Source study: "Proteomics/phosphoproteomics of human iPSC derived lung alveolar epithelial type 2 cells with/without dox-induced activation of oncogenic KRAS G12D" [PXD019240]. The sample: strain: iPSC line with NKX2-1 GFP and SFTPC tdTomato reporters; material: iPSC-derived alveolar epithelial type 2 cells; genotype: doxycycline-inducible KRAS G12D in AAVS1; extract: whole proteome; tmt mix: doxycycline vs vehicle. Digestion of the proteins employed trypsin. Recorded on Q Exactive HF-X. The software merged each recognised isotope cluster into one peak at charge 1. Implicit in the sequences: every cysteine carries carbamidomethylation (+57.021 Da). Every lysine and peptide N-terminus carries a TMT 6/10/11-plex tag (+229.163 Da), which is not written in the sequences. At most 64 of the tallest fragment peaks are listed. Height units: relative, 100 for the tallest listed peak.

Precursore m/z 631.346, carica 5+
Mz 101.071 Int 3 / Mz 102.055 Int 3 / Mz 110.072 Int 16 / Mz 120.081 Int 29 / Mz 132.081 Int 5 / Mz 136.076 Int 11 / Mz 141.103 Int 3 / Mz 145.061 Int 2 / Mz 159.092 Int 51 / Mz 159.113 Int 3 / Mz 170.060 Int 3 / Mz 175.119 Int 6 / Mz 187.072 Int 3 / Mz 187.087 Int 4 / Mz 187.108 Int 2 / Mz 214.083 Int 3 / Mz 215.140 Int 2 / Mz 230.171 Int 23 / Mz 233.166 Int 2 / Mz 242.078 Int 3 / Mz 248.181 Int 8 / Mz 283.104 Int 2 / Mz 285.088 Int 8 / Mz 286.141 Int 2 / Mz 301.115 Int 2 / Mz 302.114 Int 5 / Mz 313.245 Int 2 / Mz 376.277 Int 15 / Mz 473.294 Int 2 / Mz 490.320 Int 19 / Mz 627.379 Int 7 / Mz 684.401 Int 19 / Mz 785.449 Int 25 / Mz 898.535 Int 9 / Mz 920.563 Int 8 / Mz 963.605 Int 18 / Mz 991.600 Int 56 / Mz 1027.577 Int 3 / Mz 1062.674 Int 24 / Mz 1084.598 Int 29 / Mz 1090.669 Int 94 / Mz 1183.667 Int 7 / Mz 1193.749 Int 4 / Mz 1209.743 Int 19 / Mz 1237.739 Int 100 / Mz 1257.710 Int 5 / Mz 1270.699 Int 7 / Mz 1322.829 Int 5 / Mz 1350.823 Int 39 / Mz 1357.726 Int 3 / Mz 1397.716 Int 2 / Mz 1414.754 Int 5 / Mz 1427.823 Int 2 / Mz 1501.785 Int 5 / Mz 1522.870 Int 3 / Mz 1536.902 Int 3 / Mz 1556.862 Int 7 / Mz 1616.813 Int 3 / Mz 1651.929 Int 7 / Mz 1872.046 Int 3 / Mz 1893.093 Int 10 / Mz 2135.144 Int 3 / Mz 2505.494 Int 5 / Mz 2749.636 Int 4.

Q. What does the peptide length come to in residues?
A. Length: 23 residues.

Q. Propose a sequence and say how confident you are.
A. EKFGAVFLWDSGSSVGEITGHNK
Chance of being right: 0.98

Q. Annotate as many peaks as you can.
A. 102.06 = immonium E, 110.07 = immonium H, 120.08 = immonium F, 145.06 = internal SG, 159.09 = immonium W, 159.11 = internal SV-CO, 187.07 = internal GE, 187.11 = internal SV, 215.14 = internal IT, 230.17 = whole tag, 286.14 = internal VGE, 302.11 = internal WD, 376.28 = y_1, 473.29 = y_2-NH3, 490.32 = y_2, 627.38 = y_3, 684.40 = y_4, 785.45 = y_5, 898.54 = y_6, 920.56 = b_4, 963.61 = a_5, 991.60 = b_5, 1027.58 = y_7, 1062.67 = a_6, 1084.60 = y_8, 1090.67 = b_6, 1183.67 = y_9, 1209.74 = a_7, 1237.74 = b_7, 1270.70 = y_10, 1322.83 = a_8, 1350.82 = b_8, 1357.73 = y_11, 1397.72 = y_12-NH3, 1414.75 = y_12, 1501.79 = y_13, 1536.90 = b_9, 1616.81 = y_14, 1651.93 = b_10